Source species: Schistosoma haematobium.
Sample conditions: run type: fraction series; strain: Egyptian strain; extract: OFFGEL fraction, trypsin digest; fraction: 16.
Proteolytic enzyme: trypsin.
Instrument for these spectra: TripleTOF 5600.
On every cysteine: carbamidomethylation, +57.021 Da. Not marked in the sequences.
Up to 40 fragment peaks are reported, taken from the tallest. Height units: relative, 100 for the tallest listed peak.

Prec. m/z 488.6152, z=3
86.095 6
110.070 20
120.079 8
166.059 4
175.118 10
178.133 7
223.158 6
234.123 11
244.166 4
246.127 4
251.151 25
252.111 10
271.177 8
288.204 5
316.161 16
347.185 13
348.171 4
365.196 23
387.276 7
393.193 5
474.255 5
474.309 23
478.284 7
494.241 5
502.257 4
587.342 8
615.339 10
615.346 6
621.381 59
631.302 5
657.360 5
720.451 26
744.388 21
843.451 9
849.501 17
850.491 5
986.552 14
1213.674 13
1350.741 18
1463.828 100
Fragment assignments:
imm L/I 86.095
imm H 110.070
imm F 120.079
y1 175.118
a2 223.158
b2 251.151
internal-HN 252.111
y2-NH3 271.177
y2 288.204
b3-H2O 347.185
b3-NH3 348.171
b3 365.196
y3 387.276
y4 474.309
b4 478.284
internal-NIHE 494.241
internal-HNIH 502.257
a5 587.342
b5 615.339
y5 621.381
y6 720.451
b6 744.388
b7 843.451
y7 849.501
y7 isotope 850.491
y8 986.552
y10 1213.674
y11 1350.741
p 1463.828
Top hit: LHNIHEVFSVLR
Estimated confidence: 99%
Runners-up: none close
PTMs: none; Monoisotopic mass: 1462.8045 Da; Share of listed intensity explained: 87%; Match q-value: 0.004; From protein: Dixin (DIXDC1, A0A095C729); Residues: 67-78; Precursor neutral mass: 1462.824 Da